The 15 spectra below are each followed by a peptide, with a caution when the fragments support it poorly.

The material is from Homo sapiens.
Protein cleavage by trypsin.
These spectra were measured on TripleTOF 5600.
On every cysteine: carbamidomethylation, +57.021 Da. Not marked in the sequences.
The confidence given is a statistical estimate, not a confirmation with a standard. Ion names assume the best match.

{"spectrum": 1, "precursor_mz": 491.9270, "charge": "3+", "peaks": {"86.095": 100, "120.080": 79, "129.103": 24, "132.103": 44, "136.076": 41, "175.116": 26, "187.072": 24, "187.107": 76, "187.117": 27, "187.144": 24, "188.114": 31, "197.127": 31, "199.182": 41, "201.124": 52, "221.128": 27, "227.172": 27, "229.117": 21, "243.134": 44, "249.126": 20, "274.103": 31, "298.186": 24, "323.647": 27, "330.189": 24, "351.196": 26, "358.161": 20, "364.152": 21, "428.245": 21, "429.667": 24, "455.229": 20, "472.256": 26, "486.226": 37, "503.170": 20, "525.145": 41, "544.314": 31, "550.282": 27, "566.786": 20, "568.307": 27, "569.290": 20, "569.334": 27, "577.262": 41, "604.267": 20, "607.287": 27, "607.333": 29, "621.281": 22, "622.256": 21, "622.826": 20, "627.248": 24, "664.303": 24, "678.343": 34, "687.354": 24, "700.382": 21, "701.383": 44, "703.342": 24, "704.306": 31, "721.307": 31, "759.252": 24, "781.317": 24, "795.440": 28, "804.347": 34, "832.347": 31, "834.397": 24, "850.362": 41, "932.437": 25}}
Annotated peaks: nothing assigned
ID: unknown

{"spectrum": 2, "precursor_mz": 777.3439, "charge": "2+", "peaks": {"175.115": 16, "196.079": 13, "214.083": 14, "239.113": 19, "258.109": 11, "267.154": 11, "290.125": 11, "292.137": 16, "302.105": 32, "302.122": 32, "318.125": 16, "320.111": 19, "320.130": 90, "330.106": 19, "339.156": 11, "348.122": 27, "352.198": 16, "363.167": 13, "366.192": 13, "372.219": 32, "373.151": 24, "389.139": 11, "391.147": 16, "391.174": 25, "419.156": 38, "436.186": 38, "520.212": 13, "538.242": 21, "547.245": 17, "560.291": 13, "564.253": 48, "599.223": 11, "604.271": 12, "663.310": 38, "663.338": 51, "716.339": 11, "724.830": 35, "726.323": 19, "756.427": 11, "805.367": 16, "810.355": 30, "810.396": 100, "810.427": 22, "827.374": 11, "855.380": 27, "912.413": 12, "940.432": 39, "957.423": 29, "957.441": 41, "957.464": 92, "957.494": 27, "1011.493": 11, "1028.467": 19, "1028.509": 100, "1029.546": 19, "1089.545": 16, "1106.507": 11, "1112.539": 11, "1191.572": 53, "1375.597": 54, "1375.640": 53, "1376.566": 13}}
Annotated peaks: nothing assigned
ID: no reliable match

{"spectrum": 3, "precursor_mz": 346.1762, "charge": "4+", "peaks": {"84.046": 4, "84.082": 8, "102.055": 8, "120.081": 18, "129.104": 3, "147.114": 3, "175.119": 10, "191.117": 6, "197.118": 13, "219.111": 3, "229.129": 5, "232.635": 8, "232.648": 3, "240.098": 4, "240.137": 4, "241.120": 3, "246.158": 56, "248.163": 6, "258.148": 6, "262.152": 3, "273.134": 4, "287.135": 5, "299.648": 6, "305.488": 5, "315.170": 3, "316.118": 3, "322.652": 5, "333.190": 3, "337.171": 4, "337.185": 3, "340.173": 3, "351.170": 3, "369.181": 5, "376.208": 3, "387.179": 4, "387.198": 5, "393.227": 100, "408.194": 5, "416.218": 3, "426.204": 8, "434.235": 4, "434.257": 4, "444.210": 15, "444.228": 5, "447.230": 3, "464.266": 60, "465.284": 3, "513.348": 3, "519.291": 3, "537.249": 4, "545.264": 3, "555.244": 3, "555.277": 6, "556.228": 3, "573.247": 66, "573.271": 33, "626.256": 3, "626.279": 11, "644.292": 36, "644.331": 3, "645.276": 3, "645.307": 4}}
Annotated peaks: nothing assigned
ID: unassigned

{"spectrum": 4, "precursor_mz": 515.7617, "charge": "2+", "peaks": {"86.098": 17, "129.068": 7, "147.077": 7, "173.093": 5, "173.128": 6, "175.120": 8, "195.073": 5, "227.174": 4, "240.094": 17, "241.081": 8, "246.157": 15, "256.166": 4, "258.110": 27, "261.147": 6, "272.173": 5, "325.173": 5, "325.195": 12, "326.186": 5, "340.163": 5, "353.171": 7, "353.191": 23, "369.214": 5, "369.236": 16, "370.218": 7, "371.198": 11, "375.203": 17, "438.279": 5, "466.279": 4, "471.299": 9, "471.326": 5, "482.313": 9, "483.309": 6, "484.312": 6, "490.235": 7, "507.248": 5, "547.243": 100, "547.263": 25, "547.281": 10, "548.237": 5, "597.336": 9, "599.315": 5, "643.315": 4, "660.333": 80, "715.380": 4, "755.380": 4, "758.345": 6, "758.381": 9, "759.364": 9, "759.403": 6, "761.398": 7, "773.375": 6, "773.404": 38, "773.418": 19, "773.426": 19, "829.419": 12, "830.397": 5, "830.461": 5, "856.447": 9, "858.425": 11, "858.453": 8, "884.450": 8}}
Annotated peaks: 175.120 y1 +R; 246.157 y2 +A; 375.203 y3 +E; 547.243 y5 +GD; 660.333 y6 +L; 773.418 y7 +I; 258.110 b2 +EQ; 371.198 b3 +I; 643.315 y6-NH3; 884.450 y8-NH3; 241.081 b2-NH3; 507.248 parent-NH3²⁺; 86.098 imm L/I
ID: EQILGDEAR [0.95]

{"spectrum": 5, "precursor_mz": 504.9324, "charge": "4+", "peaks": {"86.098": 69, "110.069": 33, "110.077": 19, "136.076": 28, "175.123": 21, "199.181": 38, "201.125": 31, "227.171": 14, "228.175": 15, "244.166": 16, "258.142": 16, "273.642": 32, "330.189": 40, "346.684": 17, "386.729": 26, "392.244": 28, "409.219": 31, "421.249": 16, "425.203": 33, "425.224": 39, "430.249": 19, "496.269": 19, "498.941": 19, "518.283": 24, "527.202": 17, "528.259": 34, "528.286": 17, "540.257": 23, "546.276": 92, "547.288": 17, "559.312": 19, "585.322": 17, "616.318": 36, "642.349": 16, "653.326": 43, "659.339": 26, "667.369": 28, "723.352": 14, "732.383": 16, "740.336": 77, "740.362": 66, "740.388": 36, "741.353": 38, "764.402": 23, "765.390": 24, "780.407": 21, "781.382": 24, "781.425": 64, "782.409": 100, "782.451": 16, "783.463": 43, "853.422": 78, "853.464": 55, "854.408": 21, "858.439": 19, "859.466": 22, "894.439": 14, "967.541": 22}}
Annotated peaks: nothing assigned
ID: no reliable match

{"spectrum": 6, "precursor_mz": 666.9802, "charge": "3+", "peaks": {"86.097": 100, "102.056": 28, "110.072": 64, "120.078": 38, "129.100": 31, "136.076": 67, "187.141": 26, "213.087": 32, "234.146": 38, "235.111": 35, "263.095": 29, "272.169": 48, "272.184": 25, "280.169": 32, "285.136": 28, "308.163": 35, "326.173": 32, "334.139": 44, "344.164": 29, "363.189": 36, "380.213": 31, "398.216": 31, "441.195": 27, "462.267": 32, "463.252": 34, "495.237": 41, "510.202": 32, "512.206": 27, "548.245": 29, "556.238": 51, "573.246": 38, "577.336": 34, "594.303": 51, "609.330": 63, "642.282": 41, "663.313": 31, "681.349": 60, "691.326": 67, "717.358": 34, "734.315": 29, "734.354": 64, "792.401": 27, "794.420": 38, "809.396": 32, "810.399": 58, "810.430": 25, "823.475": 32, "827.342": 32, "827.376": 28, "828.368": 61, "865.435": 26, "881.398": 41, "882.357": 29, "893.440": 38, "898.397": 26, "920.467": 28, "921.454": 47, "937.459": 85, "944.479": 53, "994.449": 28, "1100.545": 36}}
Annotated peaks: nothing assigned
ID: no peptide assigned

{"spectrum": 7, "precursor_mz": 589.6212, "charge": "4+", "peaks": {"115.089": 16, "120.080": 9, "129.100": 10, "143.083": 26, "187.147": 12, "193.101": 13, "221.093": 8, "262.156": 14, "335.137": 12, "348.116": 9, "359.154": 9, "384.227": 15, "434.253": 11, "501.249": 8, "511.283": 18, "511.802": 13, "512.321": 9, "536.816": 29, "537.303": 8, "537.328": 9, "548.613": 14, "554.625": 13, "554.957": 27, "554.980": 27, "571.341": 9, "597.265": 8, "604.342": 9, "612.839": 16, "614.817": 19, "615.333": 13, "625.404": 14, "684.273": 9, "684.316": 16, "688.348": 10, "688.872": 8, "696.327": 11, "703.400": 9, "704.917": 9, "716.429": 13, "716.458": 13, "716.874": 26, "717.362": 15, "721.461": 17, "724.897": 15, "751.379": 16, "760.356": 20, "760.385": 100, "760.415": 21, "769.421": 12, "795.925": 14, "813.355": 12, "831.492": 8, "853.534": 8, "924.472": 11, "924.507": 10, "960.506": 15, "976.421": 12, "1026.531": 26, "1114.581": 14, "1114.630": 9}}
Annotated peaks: nothing assigned
ID: unassigned

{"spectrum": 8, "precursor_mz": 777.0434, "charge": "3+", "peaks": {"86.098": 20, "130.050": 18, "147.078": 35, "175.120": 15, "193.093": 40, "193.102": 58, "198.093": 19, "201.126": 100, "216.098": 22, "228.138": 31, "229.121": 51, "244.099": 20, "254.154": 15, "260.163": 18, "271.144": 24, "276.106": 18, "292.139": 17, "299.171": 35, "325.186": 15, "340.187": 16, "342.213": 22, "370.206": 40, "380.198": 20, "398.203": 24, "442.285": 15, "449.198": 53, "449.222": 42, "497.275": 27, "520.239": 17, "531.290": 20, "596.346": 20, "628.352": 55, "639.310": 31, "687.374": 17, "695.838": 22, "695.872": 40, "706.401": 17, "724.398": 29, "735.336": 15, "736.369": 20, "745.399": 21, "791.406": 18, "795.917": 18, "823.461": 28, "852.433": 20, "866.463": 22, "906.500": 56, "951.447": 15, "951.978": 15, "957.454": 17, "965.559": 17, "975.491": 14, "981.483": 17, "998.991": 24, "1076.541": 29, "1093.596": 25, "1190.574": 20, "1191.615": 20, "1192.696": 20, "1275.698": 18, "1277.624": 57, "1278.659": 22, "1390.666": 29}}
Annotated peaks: nothing assigned
ID: unidentified

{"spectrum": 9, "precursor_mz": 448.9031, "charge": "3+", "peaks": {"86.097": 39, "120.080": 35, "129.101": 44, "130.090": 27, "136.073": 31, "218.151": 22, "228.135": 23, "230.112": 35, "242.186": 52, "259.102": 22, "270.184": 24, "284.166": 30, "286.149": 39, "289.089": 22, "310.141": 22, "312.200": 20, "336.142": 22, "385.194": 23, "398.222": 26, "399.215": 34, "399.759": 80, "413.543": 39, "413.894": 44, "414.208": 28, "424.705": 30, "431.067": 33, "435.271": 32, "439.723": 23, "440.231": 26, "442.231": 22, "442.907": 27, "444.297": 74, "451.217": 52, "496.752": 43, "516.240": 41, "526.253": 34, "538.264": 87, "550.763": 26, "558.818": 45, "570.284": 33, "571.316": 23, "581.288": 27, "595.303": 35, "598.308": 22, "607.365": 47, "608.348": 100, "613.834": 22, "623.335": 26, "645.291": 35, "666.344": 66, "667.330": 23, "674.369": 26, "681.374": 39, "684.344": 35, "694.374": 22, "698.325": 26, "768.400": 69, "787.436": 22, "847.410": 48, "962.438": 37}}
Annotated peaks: nothing assigned
ID: not identified

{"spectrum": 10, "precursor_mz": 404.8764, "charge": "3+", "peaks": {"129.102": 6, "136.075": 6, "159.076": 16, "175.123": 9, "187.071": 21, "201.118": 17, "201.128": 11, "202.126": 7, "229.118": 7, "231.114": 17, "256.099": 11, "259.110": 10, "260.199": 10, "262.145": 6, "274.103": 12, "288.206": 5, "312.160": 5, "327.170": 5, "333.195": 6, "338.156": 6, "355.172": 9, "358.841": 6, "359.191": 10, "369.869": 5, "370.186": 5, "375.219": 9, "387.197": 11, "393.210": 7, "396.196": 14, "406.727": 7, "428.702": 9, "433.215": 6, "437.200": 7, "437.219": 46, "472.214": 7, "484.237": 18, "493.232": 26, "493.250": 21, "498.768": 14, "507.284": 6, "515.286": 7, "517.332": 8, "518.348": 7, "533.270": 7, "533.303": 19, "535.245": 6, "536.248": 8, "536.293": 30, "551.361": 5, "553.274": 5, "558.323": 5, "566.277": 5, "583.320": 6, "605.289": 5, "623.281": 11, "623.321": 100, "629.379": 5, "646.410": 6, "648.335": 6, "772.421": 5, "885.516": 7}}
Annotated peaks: nothing assigned
ID: no reliable match

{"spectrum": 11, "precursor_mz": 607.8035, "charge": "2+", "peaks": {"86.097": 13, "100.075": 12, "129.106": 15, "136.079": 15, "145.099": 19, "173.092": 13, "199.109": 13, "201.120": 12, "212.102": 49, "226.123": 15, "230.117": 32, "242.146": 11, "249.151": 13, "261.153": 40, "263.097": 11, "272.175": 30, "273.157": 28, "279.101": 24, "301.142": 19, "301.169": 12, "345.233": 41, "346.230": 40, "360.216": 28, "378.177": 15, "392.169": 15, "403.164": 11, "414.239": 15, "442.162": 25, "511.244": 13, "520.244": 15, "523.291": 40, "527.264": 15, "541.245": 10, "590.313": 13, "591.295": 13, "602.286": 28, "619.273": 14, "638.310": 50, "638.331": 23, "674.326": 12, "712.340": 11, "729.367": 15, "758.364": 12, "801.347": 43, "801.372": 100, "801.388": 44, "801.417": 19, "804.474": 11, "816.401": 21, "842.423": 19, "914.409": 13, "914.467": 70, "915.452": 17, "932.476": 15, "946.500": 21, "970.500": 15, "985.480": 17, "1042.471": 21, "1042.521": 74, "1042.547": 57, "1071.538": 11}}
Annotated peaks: nothing assigned
ID: none found

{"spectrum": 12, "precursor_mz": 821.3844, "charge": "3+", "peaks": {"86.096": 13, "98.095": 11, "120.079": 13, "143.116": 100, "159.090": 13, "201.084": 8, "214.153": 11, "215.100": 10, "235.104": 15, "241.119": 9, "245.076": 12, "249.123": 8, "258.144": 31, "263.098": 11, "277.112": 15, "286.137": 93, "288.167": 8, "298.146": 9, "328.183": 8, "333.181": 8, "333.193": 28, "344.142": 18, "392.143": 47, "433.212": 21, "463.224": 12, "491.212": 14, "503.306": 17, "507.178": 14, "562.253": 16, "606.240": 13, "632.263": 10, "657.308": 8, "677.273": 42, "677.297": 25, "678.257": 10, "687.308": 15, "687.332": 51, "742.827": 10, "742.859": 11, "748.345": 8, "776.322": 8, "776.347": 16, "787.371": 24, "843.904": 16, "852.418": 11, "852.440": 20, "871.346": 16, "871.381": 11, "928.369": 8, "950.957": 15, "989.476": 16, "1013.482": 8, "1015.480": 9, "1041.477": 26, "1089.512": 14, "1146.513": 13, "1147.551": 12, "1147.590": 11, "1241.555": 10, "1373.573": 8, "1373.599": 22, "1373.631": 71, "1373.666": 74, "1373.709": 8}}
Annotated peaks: nothing assigned
ID: unidentified

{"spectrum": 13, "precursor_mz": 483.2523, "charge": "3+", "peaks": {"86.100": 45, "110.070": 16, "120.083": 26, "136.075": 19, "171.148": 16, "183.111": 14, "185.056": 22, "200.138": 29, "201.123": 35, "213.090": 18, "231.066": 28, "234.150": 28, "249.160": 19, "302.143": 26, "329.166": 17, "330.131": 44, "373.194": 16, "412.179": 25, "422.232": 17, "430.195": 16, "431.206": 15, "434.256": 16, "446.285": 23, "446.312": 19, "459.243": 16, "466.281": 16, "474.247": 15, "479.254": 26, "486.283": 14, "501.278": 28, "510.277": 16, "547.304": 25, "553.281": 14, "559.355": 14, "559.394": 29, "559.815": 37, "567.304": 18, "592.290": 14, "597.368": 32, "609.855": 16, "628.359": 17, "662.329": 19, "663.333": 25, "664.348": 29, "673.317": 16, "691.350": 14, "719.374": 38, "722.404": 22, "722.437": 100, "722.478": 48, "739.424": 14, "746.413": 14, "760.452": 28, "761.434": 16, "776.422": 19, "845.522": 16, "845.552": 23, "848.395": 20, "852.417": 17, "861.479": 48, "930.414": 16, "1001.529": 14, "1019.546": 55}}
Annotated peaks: nothing assigned
ID: unassigned

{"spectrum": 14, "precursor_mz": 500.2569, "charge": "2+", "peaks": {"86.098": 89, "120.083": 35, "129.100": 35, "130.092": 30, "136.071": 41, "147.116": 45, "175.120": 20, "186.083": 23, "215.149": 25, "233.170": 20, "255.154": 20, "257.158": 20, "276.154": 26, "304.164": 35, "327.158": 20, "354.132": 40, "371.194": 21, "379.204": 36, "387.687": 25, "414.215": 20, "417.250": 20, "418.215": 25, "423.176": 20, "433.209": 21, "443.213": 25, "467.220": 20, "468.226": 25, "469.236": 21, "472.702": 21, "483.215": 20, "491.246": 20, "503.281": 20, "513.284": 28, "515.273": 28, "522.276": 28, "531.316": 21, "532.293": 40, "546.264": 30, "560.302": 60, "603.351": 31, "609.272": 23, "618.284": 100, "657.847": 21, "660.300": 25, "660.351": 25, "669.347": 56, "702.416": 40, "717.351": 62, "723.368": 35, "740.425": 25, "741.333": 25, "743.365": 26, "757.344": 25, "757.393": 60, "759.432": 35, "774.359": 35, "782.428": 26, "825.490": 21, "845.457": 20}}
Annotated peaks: 175.120 y1 +R; 304.164 y2 +E; 743.365 y6; 257.158 b2 +KQ; 469.236 b4 +DP; 513.284 y4-H2O
ID: KQDPQVER [0.15] / ELPNIEER [0.15]

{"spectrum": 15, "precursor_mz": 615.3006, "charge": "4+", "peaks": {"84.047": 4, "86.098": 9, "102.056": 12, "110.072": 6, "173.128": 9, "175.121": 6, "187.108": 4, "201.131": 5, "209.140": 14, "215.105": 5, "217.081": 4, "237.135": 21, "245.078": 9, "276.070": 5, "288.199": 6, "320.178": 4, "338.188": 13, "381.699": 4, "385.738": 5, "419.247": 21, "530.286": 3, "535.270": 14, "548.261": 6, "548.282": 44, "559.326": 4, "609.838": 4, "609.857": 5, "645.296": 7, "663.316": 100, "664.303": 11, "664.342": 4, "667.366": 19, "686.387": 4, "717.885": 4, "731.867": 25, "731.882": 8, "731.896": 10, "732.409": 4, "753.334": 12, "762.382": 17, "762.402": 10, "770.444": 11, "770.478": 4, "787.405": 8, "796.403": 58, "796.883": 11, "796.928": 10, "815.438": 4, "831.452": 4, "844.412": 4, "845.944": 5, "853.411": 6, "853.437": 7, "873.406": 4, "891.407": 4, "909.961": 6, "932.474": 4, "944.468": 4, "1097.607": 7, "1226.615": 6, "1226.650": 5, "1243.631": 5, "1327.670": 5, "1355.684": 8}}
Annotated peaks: nothing assigned
ID: no confident match